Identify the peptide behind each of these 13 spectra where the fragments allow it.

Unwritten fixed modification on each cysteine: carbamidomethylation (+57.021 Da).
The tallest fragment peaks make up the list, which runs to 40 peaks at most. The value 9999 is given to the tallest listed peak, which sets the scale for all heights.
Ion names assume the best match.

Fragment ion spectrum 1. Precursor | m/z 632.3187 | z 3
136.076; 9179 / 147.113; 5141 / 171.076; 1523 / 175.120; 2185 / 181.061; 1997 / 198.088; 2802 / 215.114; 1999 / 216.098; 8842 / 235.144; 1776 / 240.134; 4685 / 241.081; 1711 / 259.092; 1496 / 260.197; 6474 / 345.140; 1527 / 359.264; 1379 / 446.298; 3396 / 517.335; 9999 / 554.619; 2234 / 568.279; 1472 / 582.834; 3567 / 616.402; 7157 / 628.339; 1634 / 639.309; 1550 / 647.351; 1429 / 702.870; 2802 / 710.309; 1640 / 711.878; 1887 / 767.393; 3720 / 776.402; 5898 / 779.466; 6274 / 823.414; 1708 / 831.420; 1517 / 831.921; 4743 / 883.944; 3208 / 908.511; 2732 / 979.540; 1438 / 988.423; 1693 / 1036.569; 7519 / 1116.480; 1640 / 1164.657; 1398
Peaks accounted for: 147.113 = y1 +K, 260.197 = y2 +L, 359.264 = y3 +V, 446.298 = y4 +S, 517.335 = y5 +A, 616.402 = y6 +V, 779.466 = y7 +Y, 908.511 = y8 +E, 979.540 = y9 +A, 1036.569 = y10 +G, 1164.657 = y11 +K, 582.834 = y11^2, 647.351 = y12^2 +E, 711.878 = y13^2 +E, 776.402 = y14^2 +E, 883.944 = y16^2 +SQ, 216.098 = b3 +GAS, 1116.480 = b11, 702.870 = y13-H2O^2, 767.393 = y14-H2O^2, 831.420 = y15-H2O^2, 831.921 = y15-NH3^2, 198.088 = b3-H2O, 241.081 = int EE-H2O, 259.092 = int EE, 345.140 = int SQE, 136.076 = immonium Y
Matches: {"GASQEEEKGAEYVASVLK": "firm, 99%"}
Modifications: none
Precursor error: +1.2 ppm
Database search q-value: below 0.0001

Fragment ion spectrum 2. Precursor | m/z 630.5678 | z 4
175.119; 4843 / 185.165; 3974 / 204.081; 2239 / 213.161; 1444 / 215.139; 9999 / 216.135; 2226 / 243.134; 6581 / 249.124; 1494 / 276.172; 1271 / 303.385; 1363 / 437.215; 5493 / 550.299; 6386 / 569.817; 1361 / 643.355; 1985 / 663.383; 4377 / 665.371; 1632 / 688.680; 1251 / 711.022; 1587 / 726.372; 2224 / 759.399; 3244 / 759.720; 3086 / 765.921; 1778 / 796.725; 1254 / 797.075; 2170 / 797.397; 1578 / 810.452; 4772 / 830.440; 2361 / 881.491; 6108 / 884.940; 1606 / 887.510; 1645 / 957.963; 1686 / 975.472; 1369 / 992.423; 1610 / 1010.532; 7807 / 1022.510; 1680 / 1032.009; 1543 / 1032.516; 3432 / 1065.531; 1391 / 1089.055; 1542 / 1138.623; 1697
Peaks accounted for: 175.119 = y1 +R, 437.215 = y3 +FD, 550.299 = y4 +L, 663.383 = y5 +L, 810.452 = y6 +F, 881.491 = y7 +A, 1010.532 = y8 +E, 1138.623 = y9 +K, 569.817 = y9^2, 643.355 = y10^2 +F, 957.963 = y15^2, 1065.531 = y17^2 +SK, 243.134 = b2 +IE, 884.940 = y14-NH3^2, 215.139 = a2, 216.135 = int SK, 276.172 = int FK
Matches: {"IEFSKEQQDEFKEAFLLFDR": "firm, 99%"}
Modifications: none
Precursor error: +1.6 ppm
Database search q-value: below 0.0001

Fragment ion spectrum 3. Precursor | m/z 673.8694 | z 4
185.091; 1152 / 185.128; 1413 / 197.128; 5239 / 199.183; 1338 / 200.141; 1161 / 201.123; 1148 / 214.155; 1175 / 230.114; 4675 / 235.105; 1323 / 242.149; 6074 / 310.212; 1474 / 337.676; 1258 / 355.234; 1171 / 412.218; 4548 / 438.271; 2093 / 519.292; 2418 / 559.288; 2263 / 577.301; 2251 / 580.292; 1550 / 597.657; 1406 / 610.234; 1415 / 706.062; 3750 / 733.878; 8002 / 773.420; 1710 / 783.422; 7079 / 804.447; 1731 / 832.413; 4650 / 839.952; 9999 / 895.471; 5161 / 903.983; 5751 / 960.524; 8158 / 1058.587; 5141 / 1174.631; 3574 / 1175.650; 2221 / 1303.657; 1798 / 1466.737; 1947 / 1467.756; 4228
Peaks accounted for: 832.413 = y7, 960.524 = y8 +K, 1174.631 = y10 +TL, 1466.737 = y12 +YE, 733.878 = y12^2, 783.422 = y13^2 +V, 839.952 = y14^2 +I, 903.983 = y15^2 +Q, 1058.587 = y18^2 +PVI, 706.062 = y18^3, 230.114 = b3 +TGA, 577.301 = b6 +FSI, 773.420 = b8 +PV, 895.471 = y15-NH3^2, 559.288 = b6-H2O, 197.128 = int PV, 201.123 = int SI, 214.155 = int IQ-CO, 242.149 = int IQ, 310.212 = int IPV, 355.234 = int IQI, 438.271 = int PVIQ
Matches: {"TGAFSIPVIQIVYETLKDQQEGKK": "good, 90%"}
Modifications: none
Precursor error: +0.1 ppm
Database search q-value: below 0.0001

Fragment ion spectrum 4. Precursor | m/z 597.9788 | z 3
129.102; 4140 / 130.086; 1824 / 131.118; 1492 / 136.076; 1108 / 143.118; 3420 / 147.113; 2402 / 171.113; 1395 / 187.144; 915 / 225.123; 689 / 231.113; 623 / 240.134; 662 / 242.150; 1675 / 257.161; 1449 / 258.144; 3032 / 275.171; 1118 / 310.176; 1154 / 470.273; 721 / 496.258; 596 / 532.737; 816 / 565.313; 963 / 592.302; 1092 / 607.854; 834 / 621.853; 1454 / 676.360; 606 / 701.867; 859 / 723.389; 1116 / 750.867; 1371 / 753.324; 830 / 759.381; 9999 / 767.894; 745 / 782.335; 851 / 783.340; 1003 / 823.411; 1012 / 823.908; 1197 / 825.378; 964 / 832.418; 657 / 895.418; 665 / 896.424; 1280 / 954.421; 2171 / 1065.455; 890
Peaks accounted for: 147.113 = y1 +K, 275.171 = y2 +Q, 470.273 = b4, 565.313 = b9^2, 621.853 = b10^2 +L, 701.867 = b11^2 +C, 759.381 = b12^2 +D, 823.411 = b13^2 +Q, 129.102 = y1-H2O, 130.086 = y1-NH3, 257.161 = y2-H2O, 258.144 = y2-NH3, 750.867 = b12-NH3^2, 592.302 = precursor-NH3^3, 823.908 = b13^2 iso1
Matches: {"RLAEINREFLCDQK": "good, 90%"}
Modifications: only the fixed ones
Precursor error: +2.7 ppm
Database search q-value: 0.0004

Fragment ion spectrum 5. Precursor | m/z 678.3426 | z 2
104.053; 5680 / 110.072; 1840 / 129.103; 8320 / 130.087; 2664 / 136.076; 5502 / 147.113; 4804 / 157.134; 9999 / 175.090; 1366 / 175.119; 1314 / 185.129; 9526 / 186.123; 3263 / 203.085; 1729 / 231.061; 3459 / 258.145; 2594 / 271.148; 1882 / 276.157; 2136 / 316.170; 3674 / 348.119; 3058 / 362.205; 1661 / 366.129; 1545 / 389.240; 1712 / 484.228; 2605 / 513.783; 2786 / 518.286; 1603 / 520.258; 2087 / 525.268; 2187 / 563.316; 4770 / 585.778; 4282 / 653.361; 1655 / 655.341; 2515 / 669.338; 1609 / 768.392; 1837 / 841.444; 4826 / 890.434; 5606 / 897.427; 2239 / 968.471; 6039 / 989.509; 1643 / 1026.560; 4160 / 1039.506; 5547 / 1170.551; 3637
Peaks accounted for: 147.113 = y1 +K, 276.157 = y2 +E, 389.240 = y3 +L, 518.286 = y4 +E, 655.341 = y5 +H, 841.444 = y7 +SV, 1026.560 = y9 +GK, 513.783 = y9^2, 563.316 = y10^2 +V, 231.061 = b2 +DD, 484.228 = b9^2, 129.103 = y1-H2O, 130.087 = y1-NH3, 258.145 = y2-H2O, 669.338 = precursor-H2O^2, 110.072 = immonium H
Matches: {"DDVGKSVHELEK": "firm, 99%"}
Modifications: none
Precursor error: -1.6 ppm
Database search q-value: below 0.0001
Further peaks fit a co-eluting peptide: ALMAAEDKYSQK (2+), giving 185.129 = b2, 316.170 = b3, 362.205 = y3, 525.268 = y4, 653.361 = y5, 768.392 = y6, 897.427 = y7, 968.471 = y8, 1039.506 = y9, 1170.551 = y10

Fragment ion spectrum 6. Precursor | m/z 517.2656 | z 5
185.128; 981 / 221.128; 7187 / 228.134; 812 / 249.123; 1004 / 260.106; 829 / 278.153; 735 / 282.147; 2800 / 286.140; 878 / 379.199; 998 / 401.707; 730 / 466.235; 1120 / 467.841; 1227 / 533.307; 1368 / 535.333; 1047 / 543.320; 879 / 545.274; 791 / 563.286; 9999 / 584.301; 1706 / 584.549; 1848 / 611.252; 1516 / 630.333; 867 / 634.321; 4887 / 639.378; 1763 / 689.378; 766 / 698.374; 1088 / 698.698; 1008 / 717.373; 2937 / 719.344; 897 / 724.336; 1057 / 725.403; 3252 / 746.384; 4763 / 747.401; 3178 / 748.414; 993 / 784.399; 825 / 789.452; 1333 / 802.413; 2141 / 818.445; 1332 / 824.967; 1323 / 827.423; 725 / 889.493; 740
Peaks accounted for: 535.333 = y9^2, 639.378 = y11^2 +AH, 725.403 = y13^2 +GD, 789.452 = y14^2 +K, 824.967 = y15^2 +A, 889.493 = y16^2 +E, 698.374 = y19^3 +GEE, 717.373 = y20^3 +G, 746.384 = y21^3 +S, 249.123 = b2 +TF, 221.128 = a2, 286.140 = int PTS
Matches: {"TFPSGGEEEAKGDAHLRPTSLVQR": "good, 90%"}
Modifications: none
Precursor error: +1.2 ppm
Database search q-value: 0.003

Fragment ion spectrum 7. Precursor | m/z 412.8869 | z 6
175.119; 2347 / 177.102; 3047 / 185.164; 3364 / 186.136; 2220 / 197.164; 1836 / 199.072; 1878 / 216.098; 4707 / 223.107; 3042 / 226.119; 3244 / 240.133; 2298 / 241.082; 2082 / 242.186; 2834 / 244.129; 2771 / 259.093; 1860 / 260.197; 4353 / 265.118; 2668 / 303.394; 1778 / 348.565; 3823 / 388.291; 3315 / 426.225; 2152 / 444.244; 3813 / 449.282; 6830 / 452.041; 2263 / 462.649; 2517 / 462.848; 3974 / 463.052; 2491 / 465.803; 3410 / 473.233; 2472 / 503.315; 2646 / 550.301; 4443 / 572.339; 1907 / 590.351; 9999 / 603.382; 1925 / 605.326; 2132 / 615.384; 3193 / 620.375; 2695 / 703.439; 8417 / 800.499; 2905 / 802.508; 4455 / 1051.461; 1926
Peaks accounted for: none
Matches: unknown

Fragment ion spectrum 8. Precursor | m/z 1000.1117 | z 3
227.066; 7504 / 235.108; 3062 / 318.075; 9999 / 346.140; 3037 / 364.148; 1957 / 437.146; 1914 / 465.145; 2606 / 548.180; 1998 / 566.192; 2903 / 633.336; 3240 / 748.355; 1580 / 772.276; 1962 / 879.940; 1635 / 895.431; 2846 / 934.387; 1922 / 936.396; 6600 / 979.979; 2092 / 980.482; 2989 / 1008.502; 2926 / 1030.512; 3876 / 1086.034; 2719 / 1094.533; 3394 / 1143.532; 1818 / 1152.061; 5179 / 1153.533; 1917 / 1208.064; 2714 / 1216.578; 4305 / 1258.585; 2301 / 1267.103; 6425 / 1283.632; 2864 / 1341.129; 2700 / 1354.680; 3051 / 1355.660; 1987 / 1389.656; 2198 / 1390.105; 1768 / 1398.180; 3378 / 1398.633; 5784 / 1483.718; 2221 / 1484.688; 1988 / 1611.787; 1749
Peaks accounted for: none
Matches: not identified

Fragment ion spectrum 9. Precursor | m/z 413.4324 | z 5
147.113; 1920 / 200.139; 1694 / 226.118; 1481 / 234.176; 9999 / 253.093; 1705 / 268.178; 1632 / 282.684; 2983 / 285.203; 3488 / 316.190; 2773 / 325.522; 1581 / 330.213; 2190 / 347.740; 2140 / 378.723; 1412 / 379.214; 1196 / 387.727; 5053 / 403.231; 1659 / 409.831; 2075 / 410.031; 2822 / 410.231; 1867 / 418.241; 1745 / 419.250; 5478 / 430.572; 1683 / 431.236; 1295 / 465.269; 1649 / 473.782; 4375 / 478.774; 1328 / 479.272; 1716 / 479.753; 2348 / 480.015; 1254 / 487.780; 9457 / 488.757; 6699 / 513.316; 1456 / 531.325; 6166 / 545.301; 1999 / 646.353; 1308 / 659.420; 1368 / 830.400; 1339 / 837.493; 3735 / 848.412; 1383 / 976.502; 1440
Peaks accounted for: none
Matches: no reliable match

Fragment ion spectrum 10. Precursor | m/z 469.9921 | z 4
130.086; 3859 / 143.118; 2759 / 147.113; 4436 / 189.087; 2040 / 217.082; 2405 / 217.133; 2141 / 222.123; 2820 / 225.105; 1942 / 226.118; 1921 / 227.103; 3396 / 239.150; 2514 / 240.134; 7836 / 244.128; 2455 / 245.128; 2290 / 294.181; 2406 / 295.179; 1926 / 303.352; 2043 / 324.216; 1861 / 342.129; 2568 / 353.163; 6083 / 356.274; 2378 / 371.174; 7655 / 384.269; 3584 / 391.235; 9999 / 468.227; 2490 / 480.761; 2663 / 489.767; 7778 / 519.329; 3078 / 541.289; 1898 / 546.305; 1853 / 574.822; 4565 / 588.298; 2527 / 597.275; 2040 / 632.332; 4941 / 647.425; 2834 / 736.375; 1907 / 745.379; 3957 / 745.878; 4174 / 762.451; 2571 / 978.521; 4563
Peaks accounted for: none
Matches: unknown

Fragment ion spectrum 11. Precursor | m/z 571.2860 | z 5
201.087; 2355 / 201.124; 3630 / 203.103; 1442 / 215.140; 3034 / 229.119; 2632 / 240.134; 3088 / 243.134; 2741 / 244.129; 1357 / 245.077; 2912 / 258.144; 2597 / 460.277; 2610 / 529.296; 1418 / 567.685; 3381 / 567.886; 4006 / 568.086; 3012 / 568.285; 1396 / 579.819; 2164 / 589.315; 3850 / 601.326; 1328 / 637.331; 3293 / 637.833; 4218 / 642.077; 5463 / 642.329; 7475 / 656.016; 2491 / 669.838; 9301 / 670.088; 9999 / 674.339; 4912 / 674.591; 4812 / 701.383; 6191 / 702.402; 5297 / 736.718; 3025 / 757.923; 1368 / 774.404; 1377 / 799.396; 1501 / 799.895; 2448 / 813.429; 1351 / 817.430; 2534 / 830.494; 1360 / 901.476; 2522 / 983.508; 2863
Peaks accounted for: none
Matches: unassigned

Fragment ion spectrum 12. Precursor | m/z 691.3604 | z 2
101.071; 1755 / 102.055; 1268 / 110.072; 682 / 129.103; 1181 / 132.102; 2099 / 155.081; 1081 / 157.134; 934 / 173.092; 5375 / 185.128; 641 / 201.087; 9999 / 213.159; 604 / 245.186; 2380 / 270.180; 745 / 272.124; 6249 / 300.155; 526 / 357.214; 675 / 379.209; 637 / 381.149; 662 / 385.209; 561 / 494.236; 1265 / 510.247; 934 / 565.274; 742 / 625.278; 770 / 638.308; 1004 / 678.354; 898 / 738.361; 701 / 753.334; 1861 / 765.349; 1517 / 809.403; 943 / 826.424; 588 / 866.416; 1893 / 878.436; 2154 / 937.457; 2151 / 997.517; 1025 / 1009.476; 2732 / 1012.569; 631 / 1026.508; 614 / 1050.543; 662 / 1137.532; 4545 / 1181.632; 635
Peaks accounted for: none
Matches: none found

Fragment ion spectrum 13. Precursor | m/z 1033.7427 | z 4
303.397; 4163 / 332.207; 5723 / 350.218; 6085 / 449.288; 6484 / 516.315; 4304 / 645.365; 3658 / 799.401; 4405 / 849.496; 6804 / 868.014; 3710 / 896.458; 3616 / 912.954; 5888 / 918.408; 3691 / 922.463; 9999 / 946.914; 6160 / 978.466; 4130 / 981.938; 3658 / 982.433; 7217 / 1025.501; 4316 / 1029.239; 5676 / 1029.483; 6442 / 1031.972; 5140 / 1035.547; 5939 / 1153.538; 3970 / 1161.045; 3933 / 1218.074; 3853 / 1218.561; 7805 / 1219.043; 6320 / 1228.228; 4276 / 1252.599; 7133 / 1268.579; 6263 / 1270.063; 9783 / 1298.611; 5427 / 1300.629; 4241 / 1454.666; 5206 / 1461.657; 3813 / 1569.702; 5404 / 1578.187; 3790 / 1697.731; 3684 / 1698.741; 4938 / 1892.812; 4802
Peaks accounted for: none
Matches: no confident match

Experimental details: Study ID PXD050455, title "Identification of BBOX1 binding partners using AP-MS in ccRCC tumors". organism=Homo sapiens. Conditions of this sample: material: cell-derived xenograft tumor; extract: HA-agarose immunoprecipitate, tryptic digest. The digest was prepared with trypsin. MS instrument: Q Exactive HF | fragmentation: HCD.